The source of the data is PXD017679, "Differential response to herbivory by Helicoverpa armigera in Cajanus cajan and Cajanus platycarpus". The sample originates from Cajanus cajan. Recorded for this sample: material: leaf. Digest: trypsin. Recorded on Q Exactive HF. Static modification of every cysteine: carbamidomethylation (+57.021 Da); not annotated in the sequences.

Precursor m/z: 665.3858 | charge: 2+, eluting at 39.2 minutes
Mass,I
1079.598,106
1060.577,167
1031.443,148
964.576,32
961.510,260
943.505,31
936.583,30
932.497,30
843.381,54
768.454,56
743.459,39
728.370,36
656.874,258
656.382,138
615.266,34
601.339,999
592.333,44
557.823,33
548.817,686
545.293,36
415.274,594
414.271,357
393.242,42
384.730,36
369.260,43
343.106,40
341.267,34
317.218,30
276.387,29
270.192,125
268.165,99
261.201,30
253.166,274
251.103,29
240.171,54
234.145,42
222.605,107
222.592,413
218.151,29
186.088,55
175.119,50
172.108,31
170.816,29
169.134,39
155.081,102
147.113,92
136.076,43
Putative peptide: IRVPYRPVDSK (confidence 0.99)
Chemical formula: C60H100N18O16; Calculated monoisotopic mass: 1328.7565 Da; Mass error: +0.4 ppm; Explained intensity: 43%; Cleavages seen: 5 of 10; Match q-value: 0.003; Source protein: Tripeptidyl-peptidase 2 (KK1_016535, A0A151T4Q0); Location: 840-850; Taxon: Cajanus cajan; Measured neutral mass: 1328.757 Da
Matched peaks:
m/z 136.076: imm Y
m/z 147.113: y(1)
m/z 234.145: y(2)
m/z 253.166: b(2)-NH3
m/z 270.192: b(2)
m/z 341.267: a(3)
m/z 369.260: b(3)
m/z 384.730: b(6)-NH3^2
m/z 393.242: b(6)^2
m/z 545.293: y(5)
m/z 548.817: b(9)^2
m/z 592.333: b(10)^2
m/z 656.382: precursor-H2O^2
m/z 656.874: precursor-NH3^2
m/z 728.370: int. PYRPVD
m/z 768.454: b(6)-NH3
m/z 943.505: y(8)-H2O
m/z 961.510: y(8)
m/z 964.576: b(8)-NH3
m/z 1060.577: y(9)
m/z 1079.598: b(9)-NH3